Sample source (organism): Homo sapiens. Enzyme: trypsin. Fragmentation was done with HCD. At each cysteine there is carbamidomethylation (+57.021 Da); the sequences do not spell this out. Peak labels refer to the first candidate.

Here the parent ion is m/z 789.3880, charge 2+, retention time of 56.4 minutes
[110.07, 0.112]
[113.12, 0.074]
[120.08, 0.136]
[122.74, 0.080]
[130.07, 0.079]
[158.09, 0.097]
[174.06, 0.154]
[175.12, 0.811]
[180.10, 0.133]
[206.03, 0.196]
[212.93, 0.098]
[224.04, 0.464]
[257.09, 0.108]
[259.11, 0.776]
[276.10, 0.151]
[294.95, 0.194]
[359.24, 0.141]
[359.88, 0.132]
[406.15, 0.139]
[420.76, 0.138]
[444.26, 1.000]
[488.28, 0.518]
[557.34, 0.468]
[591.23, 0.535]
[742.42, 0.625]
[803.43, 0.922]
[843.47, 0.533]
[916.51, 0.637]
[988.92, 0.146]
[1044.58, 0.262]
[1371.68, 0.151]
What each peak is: 175.12 y_1 +R, 359.24 y_3 +AL, 488.28 y_4 +E, 803.43 y_7 +SLD, 916.51 y_8 +L, 591.23 b_5, 158.09 y_1-17
Ranking:
#1 CLMQ[Deamidated]GALSLDEALR, probability 99%
Chemical formula: C65H112N18O23S2; Calculated mass: 1576.7589 Da; Protein: Archaemetzincin-1 (AMZ1, Q400G9); Position in protein: 277-290; Species: Homo sapiens; Order taken from the database: C1-G5, S8-D10, A12-L13